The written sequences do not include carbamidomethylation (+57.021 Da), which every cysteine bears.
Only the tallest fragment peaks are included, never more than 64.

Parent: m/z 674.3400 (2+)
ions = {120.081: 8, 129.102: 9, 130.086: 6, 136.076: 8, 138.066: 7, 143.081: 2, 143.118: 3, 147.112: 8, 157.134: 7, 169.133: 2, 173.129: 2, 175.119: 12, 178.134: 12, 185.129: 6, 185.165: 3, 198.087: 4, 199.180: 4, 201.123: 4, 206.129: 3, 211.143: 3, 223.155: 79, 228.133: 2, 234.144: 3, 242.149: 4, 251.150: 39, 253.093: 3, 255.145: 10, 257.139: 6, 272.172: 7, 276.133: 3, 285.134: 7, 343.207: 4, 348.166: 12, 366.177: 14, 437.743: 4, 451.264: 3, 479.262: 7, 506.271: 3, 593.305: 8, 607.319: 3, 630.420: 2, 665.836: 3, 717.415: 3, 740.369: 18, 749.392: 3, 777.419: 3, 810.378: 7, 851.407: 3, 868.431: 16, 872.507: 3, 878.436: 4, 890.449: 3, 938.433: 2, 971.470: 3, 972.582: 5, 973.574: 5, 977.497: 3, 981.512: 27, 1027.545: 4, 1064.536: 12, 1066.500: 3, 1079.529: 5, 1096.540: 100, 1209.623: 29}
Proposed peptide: HIDLQFSYAPR isolated at M+1
Assignment confidence: strong, 90%
Could also be: -
Modified residues: none | Calculated mass: 1345.6779 Da | Explained intensity: 70% | Backbone bonds with an ion: 10 of 10 | Protein match: E3 ubiquitin-protein ligase ZNF598 (ZNF598, Q86UK7) | Neutral mass: 1346.665 Da (M+1 peak)
Fragment ions: 175.119 is y1, 272.172 is y2, 343.207 is y3, 506.271 is y4, 593.305 is y5, 740.369 is y6, 868.431 is y7, 981.512 is y8, 1096.540 is y9, 1209.623 is y10, 251.150 is b2, 366.177 is b3, 479.262 is b4, 607.319 is b5, 255.145 is y2-NH3, 851.407 is y7-NH3, 348.166 is b3-H2O, 223.155 is a2, 451.264 is a4, 242.149 is internal LQ, 276.133 is internal QF, 120.081 is imm(F), 136.076 is imm(Y)

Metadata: The biological material was derived from Homo sapiens. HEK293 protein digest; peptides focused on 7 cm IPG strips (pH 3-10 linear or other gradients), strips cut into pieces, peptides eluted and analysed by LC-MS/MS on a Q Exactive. Sample details: run type: fraction series; strain: HEK293; material: cells; dose: 250 µg peptide; fraction: 05. Digestion: trypsin. The technique used to fragment the peptides was HCD.